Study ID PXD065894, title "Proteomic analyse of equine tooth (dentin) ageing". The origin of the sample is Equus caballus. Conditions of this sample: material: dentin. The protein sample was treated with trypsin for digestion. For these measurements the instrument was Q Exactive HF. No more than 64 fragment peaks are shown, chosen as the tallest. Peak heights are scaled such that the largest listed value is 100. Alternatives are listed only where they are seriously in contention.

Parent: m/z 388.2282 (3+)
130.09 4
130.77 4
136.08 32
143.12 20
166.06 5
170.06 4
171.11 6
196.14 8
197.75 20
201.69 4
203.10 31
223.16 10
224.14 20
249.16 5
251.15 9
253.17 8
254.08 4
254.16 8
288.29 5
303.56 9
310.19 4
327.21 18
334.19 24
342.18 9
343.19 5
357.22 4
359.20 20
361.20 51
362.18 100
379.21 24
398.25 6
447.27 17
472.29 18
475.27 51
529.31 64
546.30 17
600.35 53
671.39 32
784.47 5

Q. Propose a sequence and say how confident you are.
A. QIHLAAGIRPS
Chance of being right: 99%

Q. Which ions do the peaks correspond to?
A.
b(3)-17: 362.18
y(5): 529.31
y(6): 600.35
b(3)-18: 361.20
b(4)-17: 475.27
y(7): 671.39
y(2): 203.10
b(3): 379.21
int GI-28: 143.12
b(2)-18: 224.14
y(3): 359.20
int GIR: 327.21
y(4): 472.29
b(5)-17: 546.30
int IH-28: 223.16
y(3)-17: 342.18
int IH: 251.15
int RP: 254.16
int GI: 171.11
int AGIR: 398.25
y(8): 784.47

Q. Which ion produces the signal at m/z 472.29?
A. m/z 472.29 is assigned as y(4), that is, the last 4 residues (IRPS), charge 1+.

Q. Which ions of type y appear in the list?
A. y2, y3, y4, y5, y6, y7 and y8.

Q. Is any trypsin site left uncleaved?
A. Missed cleavages: none.